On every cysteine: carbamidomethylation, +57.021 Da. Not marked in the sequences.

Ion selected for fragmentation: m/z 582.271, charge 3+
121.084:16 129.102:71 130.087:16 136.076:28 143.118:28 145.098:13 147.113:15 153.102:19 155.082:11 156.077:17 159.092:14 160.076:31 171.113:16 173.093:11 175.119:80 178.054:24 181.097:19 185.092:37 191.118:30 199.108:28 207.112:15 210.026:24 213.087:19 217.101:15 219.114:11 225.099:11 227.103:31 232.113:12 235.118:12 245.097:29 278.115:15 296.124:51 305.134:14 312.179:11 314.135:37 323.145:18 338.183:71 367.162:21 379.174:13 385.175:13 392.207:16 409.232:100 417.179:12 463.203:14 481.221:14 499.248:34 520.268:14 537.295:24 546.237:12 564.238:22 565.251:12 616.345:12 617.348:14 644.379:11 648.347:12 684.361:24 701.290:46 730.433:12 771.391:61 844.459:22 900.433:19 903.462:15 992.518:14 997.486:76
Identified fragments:
internal TA-CO	145.098
internal TA-H2O	155.082
internal PT-CO	171.113
internal TA	173.093
y1	175.119
internal PT-H2O	181.097
a2	185.092
internal AF-CO	191.118
internal PT	199.108
b2	213.087
internal AF	219.114
internal EP	227.103
internal PH	235.118
b3-H2O	296.124
y2	312.179
b3	314.135
b4-H2O	367.162
b4	385.175
y3-NH3	392.207
y3	409.232
y8²⁺	499.248
y4-NH3	520.268
y4	537.295
y5	684.361
y6	771.391
y7	900.433
y8	997.486
Peptide call: DPTAFSEPESFQPHR
Confidence: 0.99
Modifications: none
Elemental formula: C77H109N21O26
Theoretical neutral mass: 1743.7853 Da

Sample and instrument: Protein digestion was performed with trypsin. Spectra were acquired on Q Exactive.